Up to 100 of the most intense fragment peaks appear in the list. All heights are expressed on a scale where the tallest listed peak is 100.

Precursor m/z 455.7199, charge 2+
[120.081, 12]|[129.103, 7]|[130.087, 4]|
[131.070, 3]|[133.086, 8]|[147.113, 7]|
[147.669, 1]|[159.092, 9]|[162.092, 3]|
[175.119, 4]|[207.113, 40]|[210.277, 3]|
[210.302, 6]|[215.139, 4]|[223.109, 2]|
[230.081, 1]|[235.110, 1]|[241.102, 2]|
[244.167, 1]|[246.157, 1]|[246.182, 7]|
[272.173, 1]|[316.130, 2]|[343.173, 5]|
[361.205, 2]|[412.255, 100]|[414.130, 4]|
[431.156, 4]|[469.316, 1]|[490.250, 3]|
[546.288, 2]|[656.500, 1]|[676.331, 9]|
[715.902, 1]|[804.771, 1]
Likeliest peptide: SFWEDVK 99%
Formula: C43H59N9O13; Calculated monoisotopic mass: 909.4232 Da; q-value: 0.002; Organism: Bacillus subtilis; Stretches of unproven order: S1-F2
Assigned peaks: y1 (147.113), y2 (246.182), y3 (361.205), y4 (490.250), y5 (676.331), b2 (235.110), y1-H2O (129.103), y1-NH3 (130.087), a2 (207.113), int. WED (431.156), Imm-F (120.081), Imm-W (159.092)

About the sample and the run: The sample originates from Bacillus subtilis subsp. subtilis str. 168. Sample conditions: strain: 168. The digest was prepared with trypsin. Acquisition was done on Q Exactive.